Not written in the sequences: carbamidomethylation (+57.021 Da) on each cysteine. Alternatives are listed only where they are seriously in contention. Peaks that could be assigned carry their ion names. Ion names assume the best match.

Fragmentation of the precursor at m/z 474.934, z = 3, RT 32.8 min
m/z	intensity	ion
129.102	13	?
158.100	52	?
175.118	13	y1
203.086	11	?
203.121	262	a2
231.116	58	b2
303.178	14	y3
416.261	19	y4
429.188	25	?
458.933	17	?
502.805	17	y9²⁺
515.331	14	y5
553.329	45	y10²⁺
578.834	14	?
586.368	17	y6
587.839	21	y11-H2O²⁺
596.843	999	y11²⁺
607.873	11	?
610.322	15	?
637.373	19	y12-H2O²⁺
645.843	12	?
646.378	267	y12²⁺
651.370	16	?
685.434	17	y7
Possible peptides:
* MVSTYRVAVLGAR (99%)
Monoisotopic mass: 1421.7813 Da
Intensity explained: 90%
Cleavages seen: 10 of 12
Precursor neutral mass: 1421.780 Da
Residues whose order the peaks leave open: Y5-R6, G11-A12

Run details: Sample conditions: run type: standard. Tandem mass spectra were obtained by HCD. Material: synthetic peptides.